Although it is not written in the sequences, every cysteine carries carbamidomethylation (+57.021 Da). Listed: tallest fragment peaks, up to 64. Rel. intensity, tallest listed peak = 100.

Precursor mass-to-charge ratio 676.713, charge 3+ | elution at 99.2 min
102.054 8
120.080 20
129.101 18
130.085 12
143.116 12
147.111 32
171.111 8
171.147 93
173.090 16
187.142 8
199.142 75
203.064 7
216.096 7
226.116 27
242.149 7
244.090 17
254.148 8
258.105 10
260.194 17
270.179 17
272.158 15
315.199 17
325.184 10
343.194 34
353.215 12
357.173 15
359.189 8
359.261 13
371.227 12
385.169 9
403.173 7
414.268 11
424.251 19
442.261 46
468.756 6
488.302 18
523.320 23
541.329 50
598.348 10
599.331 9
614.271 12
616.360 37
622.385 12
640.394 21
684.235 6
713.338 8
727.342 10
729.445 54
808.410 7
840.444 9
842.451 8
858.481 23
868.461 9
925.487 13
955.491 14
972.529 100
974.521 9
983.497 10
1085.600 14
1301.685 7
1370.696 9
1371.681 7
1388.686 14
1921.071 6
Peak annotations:
972.53 → y8
171.15 → a2
199.14 → b2
729.45 → y6
541.33 → b6
442.26 → b5
616.36 → y5
343.19 → internal VATA
147.11 → y1
858.48 → y7
523.32 → b6-H2O
640.39 → b7
424.25 → b5-H2O
488.30 → y4
129.10 → y1-H2O
260.19 → y2
270.18 → b3
244.09 → internal NE
173.09 → internal AT
357.17 → internal INE
272.16 → internal VAT
955.49 → y8-NH3
1085.60 → y9
925.49 → b10-H2O
359.26 → y3
353.22 → b4-H2O
130.09 → y1-NH3
143.12 → internal VA-CO
371.23 → b4
622.39 → b7-H2O
414.27 → a5
598.35 → y5-H2O
258.11 → internal QE
599.33 → y5-NH3
1370.70 → y12-H2O
254.15 → internal VAT-H2O
102.05 → imm E
171.11 → internal VA
842.45 → b9
203.06 → internal SD
1301.69 → y11
1371.68 → y12-NH3
216.10 → internal NE-CO
242.15 → internal IQ
Possible peptides:
- VVATAVVSDTINEIQEVLK (secure, 99%)
Chemical formula: C89H154N22O31
Matched intensity: 82%
Bond coverage: 17 of 18
Neutral mass: 2027.117 Da

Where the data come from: Source species: Marchantia polymorpha. Sample conditions: run type: fraction series; material: thallus with rhizoids; pooled conditions: Tak-1, Tak-2, Mpfer-1, Mpmri-1; extract: strong cation exchange fractionation; fraction: SCX fraction 7. Enzymatic digestion was performed using trypsin. Setup: Q Exactive Plus, HCD.